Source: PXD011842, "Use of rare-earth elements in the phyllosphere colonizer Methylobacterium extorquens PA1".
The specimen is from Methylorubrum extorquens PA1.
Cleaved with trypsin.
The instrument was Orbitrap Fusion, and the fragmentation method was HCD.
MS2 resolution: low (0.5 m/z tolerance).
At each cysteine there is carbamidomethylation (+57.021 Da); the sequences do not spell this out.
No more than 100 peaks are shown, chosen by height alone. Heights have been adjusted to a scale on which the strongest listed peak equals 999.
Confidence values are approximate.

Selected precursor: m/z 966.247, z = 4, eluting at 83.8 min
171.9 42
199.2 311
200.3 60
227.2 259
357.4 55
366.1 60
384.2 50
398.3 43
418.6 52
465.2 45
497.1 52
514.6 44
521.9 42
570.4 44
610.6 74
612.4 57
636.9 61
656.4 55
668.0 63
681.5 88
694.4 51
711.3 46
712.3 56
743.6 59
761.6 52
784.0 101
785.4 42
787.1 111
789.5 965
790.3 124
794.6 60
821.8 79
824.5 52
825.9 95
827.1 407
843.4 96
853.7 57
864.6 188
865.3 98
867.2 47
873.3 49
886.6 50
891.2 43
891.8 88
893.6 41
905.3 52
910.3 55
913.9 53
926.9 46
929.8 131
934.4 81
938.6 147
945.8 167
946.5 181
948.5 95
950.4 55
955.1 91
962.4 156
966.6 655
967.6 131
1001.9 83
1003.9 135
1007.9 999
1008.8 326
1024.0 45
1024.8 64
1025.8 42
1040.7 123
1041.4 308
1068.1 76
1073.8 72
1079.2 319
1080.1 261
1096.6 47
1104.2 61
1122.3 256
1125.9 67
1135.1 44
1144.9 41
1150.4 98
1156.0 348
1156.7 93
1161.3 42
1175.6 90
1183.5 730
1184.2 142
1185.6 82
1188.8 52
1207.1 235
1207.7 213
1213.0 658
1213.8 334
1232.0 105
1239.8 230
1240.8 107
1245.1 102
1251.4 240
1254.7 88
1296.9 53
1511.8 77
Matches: {"ILGNTEDVWNEILPNQTGRPYKPTTMVLYQGGTR": 0.90}
Modified residues: none; Explained intensity: 45%; Bond coverage: 13 of 33; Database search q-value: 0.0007
Peak assignments: y26+++ 1007.9; y21+++ 789.5; y21++ 1183.5; y32+++ 1213.0; y22+++ 827.1; y30+++ 1156.0; y28+++ 1079.2; a2+ 199.2; b2+ 227.2; y29+++ 1122.3; y22++ 1239.8; y23+++ 864.6; y25+++ 945.8; y27+++ 1040.7; y6+ 681.5; b11-NH3+ 1254.7; y7+ 794.6; b8-H2O+ 824.5; b4+ 398.3; y8+ 893.6